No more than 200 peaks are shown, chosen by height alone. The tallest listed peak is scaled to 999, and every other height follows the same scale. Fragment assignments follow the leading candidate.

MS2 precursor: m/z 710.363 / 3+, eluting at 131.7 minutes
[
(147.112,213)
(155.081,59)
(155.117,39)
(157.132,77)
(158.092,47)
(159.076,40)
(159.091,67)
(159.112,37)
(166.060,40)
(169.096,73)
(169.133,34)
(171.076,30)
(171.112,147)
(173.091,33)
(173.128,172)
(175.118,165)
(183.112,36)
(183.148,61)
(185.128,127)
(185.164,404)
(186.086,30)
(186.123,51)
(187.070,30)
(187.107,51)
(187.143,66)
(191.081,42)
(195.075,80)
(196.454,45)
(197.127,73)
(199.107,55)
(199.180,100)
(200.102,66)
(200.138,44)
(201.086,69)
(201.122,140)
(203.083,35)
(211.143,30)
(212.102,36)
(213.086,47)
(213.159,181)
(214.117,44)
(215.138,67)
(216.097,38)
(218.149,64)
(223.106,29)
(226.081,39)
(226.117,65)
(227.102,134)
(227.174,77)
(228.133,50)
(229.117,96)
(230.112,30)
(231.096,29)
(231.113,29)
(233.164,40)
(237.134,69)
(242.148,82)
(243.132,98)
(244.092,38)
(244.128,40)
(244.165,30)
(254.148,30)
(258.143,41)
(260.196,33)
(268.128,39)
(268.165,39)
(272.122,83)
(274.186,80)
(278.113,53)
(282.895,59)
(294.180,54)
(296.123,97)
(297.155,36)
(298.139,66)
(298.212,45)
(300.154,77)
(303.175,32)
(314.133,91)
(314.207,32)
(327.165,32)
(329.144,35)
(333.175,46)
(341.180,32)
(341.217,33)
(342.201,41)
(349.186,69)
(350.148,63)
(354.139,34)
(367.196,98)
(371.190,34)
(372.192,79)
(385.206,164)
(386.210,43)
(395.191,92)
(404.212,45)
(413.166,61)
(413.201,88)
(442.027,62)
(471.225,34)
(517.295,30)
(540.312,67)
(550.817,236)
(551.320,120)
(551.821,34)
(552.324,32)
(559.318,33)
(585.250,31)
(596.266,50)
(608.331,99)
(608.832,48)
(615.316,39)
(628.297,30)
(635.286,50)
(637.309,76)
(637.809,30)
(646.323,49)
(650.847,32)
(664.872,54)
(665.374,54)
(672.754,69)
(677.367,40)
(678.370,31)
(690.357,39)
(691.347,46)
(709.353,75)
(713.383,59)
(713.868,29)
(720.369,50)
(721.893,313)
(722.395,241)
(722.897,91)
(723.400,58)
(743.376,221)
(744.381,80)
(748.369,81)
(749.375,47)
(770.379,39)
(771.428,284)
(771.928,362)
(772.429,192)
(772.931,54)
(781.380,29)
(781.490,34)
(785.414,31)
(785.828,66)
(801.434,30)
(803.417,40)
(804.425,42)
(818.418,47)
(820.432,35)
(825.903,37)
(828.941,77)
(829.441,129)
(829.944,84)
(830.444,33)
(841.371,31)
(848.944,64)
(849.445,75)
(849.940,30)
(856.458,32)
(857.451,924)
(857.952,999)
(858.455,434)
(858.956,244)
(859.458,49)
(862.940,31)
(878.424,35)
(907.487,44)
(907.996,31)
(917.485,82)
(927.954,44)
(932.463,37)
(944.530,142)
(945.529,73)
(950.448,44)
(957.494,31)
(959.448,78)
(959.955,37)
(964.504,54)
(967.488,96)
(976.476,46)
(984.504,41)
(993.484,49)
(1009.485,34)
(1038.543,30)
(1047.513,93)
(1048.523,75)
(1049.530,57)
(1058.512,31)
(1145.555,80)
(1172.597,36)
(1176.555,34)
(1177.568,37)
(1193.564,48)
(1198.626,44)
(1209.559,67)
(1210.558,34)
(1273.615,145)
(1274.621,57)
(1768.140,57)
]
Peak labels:
y1 147.112
a2 185.164
b2 213.159
y2-H2O 258.143
a3 314.207
b3 342.201
b6 615.316
y11-H2O 2+ 628.297
y5 635.286
y11 2+ 637.309
y11 2+ M+1 637.809
y6 748.369
y6 M+1 749.375
b8 785.414
b9 856.458
y18-NH3 2+ 950.448
y8-NH3 959.448
y8 976.476
y9 1047.513
y9 M+1 1048.523
y9 M+2 1049.530
y10 1176.555
y10 M+1 1177.568
y11 1273.615
y11 M+1 1274.621
Best match: LVEAAMVAAPEADLLEETEK, strong, 90%
Mods: none | Chemical formula: C92H153N21O34S | Calculated monoisotopic mass: 2128.0610 Da | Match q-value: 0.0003 | Organism: Sparus aurata

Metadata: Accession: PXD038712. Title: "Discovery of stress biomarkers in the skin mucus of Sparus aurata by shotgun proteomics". Biological source: Sparus aurata. Recorded for this sample: material: skin mucus; treatment: repeated net-handling. The digest was prepared with trypsin. Which instrument? Q Exactive.